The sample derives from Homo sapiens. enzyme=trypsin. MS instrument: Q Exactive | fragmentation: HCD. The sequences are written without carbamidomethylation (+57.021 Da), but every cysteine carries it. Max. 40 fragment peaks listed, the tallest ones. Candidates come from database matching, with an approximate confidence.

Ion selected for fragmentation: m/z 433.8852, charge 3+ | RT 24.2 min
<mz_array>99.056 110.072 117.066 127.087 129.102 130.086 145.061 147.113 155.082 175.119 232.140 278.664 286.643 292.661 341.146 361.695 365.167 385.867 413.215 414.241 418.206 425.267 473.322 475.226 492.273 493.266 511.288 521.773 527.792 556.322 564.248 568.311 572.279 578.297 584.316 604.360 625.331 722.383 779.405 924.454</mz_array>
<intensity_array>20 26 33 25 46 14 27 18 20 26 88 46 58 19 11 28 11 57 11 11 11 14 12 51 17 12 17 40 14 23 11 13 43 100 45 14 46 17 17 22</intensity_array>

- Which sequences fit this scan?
  GSP(ox)GSRGLPGADGR
Certainty: 0.90

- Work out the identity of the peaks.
  117.07 (a2); 127.09 (int PG-CO); 145.06 (b2); 155.08 (int PG); 175.12 (y1); 232.14 (y2); 286.64 (y6++); 341.15 (int PGAD); 385.87 (y12+++); 413.22 (b9++); 418.21 (y4); 475.23 (y5); 493.27 (y10++); 521.77 (y11++); 572.28 (y6); 578.30 (y12++); 584.32 (int P(ox)GSRGL)